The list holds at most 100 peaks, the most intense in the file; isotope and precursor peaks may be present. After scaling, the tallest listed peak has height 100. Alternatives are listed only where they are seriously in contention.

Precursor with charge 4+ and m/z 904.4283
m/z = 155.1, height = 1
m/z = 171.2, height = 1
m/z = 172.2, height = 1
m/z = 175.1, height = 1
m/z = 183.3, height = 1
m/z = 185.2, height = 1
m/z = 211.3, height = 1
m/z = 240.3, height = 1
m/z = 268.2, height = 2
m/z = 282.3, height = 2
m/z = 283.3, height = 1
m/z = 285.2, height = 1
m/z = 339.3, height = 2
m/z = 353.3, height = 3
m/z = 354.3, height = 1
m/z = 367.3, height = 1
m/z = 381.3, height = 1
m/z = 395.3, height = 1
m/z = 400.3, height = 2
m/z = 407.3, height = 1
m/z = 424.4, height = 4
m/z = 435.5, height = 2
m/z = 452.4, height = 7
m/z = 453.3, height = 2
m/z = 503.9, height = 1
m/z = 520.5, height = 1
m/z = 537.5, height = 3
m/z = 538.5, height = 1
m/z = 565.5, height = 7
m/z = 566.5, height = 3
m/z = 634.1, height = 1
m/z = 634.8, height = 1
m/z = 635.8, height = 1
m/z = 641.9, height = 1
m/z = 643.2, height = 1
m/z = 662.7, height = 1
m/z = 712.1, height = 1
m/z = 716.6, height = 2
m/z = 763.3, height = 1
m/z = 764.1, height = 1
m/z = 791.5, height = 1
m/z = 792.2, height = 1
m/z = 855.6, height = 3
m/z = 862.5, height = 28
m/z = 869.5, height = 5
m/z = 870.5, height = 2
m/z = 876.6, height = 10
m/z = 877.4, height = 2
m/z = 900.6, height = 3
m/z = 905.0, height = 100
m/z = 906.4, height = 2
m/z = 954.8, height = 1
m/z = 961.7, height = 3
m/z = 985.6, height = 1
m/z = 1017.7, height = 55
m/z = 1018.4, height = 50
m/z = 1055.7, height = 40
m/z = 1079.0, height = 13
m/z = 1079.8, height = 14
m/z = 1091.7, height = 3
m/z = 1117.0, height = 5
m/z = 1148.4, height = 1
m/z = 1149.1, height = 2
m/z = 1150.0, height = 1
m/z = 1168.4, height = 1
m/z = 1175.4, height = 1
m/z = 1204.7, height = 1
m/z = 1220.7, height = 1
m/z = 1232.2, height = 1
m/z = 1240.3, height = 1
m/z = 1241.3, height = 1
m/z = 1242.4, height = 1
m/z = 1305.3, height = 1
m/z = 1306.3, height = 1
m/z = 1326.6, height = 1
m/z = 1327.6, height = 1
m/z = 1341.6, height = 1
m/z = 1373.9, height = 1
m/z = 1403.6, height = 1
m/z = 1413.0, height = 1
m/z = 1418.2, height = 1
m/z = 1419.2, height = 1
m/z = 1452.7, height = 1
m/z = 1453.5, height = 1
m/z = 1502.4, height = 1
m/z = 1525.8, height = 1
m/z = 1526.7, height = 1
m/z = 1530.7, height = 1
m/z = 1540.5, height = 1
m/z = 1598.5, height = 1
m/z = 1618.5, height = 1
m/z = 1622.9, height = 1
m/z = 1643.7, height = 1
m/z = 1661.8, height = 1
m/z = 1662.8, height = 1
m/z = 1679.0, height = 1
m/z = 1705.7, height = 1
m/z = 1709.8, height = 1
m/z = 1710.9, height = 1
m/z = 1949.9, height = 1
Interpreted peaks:
b3	268.2
a4	353.3
y4	400.3
a5	424.4
b5	452.4
b5+i	453.3
a6	537.5
b6	565.5
b6+i	566.5
y16(2+)	855.6
y8	869.5
y8+i	870.5
y18(2+)	961.7
y27(3+)	1017.7
y29(3+)	1079.0
y30(3+)	1117.0
y31(3+)	1149.1
b24(2+)	1305.3
Proposed peptide: LGPLALPEDHYERTTPDGSIGEMEHPENEPAGR
Estimated probability: 90%
PTMs: none | Molecular formula: C154H236N44O55S | Error: +2.7 ppm | Share of listed intensity explained: 30% | Cleavages seen: 10 of 32 | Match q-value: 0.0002 | Source protein: Protocadherin 1 (Pcdh1, E0CXD4) | Observed mass: 3613.684 Da | Residues whose order the peaks leave open: L1-G2, P7-T15, P16-D17, G18-E24, P26-E29, P30-R33

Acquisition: The material is from Mus musculus. Proteins were cut into peptides with trypsin. Acquisition details: instrument Orbitrap Fusion, fragmentation HCD. Expect fragment mass errors of up to 0.5 m/z.